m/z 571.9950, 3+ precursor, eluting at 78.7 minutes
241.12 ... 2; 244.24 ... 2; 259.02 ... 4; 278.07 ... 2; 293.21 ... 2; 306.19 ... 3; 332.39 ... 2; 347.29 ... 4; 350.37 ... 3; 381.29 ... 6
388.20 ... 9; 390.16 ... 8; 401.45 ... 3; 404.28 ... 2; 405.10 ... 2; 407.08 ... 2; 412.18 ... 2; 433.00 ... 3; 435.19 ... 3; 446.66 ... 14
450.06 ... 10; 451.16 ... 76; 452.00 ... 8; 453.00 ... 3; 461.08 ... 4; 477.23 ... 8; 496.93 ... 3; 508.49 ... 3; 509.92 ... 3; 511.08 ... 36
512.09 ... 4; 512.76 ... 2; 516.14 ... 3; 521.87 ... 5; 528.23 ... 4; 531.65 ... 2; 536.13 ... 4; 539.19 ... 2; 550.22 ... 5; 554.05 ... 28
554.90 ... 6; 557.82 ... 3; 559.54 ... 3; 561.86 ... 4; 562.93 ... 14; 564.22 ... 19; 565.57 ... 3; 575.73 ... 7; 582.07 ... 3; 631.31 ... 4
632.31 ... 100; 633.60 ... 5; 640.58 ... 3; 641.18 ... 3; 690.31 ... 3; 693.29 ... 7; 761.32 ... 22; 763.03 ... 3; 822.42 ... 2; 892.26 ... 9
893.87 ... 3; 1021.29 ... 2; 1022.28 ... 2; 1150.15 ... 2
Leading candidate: [+304.2071]-QGSLAMEELK[+304.2071]
Est. probability: 99%
Precursor error: +0.2 ppm
Bond coverage: 7 of 9
Fragment assignments: 405.10 = a(1); 446.66 = b(6)^2; 451.16 = y(1); 452.00 = y(1)+i; 477.23 = y(5)^2; 511.08 = b(7)^2; 512.76 = y(6)^2; 564.22 = y(2); 575.73 = b(8)^2; 632.31 = b(9)^2; 641.18 = y(9)^2; 690.31 = b(4); 693.29 = y(3); 761.32 = b(5); 822.42 = y(4); 892.26 = b(6)

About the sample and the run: Source species: Homo sapiens. Sample details: strain: THP-1; material: cells, anti-FLAG immunoprecipitate; treatment: anti-FLAG pull-down; mixed bait: parental, FLAG-KANSL2, FLAG-KANSL3, FLAG-KAT8. The digest was prepared with trypsin. Spectra were acquired by CID fragmentation; the instrument was Orbitrap Fusion Lumos. Fragment masses are of low resolution, good to about 0.5 m/z.